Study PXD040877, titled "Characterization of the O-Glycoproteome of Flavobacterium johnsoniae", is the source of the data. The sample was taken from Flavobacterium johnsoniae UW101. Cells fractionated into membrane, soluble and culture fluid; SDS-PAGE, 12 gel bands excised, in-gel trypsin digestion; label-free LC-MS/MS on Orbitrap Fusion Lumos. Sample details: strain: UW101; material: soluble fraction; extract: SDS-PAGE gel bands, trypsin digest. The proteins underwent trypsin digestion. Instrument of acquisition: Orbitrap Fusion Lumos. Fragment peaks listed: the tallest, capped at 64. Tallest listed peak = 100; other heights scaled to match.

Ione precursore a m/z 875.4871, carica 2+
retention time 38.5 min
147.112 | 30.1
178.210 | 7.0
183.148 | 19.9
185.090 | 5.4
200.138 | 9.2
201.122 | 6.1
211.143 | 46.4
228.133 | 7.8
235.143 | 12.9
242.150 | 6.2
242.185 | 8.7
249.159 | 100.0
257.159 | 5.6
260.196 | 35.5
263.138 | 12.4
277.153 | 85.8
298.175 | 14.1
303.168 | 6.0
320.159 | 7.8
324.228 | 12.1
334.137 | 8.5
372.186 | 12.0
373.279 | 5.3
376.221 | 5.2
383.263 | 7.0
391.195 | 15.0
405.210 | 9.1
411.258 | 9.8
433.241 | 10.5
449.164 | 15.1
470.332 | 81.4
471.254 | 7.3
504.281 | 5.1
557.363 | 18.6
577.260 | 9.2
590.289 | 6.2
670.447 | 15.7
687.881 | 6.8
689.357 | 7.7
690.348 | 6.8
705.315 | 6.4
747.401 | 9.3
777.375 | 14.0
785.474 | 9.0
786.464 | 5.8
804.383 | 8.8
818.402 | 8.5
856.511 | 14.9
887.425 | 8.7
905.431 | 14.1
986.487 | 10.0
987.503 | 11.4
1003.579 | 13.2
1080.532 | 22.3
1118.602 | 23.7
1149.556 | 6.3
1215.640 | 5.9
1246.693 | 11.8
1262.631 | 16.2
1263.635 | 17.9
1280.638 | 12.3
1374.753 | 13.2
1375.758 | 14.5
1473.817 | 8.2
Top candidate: IYVGAKDFADLSPLIK
Conf.: almost certain
Formula: C83H132N18O23 | Precursor error: -6.6 ppm | Organism: Flavobacterium johnsoniae | Neutral mass: 1748.960 Da
Explained peaks: a2 = 249.16, b2 = 277.15, y4 = 470.33, internal PL = 211.14, y2 = 260.20, y1 = 147.11, y10 = 1118.60, b10 = 1080.53, internal PL-CO = 183.15, y5 = 557.36, b12-H2O+i = 1263.64, b12-H2O = 1262.63, y6 = 670.45, internal DFAD = 449.16, internal KDF = 391.20, y8 = 856.51, y13+i = 1375.76, internal LSP = 298.18, y13 = 1374.75, y9 = 1003.58, internal YV-CO = 235.14, internal YV = 263.14, b12 = 1280.64, internal PLI = 324.23, internal GAKD = 372.19, y11 = 1246.69, b4 = 433.24, internal LSPL = 411.26, b7 = 747.40, internal AK = 200.14, y7 = 785.47, y2-H2O = 242.19, internal DFA = 334.14, y14 = 1473.82, internal YVG = 320.16, internal VGA = 228.13, b13²⁺ = 689.36, y13²⁺ = 687.88, internal LS = 201.12, internal GAK = 257.16, internal SP = 185.09, y3 = 373.28, b3 = 376.22, b5 = 504.28